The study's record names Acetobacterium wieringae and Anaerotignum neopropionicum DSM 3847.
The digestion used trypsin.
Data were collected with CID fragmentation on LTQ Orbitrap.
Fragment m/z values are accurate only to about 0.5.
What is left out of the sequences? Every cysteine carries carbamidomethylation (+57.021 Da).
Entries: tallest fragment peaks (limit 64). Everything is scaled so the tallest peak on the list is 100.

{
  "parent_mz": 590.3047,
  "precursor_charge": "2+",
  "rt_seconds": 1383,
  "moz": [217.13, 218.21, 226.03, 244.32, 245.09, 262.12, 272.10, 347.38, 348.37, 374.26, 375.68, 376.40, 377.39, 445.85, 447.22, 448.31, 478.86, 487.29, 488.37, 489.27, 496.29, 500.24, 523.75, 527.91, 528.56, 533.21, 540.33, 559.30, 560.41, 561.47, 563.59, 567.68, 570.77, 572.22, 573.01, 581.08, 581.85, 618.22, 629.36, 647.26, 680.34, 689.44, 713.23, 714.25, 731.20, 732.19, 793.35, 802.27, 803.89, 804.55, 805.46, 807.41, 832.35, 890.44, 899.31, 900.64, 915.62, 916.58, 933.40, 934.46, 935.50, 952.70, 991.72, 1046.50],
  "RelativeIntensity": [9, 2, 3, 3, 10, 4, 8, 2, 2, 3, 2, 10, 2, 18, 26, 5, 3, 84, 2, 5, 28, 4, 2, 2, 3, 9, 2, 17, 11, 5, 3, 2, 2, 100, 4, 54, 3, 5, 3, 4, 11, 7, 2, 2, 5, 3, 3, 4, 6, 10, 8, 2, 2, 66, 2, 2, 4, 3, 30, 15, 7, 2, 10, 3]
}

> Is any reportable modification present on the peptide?
No, none.

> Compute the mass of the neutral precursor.
The expression (m/z − 1.00728) × 2 evaluates to 1178.595 Da.

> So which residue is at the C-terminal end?
Lysine, symbol K.

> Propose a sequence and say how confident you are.
STTPIFGGASNK
Certainty: very strong

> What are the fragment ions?
a3 = 262.12, b3-18 = 272.10, y9^2+ = 445.85, y10-18^2+ = 487.29, y10^2+ = 496.29, b5 = 500.24, y6 = 533.21, prec-18^2+ = 581.08, b6-18 = 629.36, b6 = 647.26, y7 = 680.34, y8 = 793.35, b9 = 832.35, y9 = 890.44, y10 = 991.72

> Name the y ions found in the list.
y6, y7, y8, y9 and y10.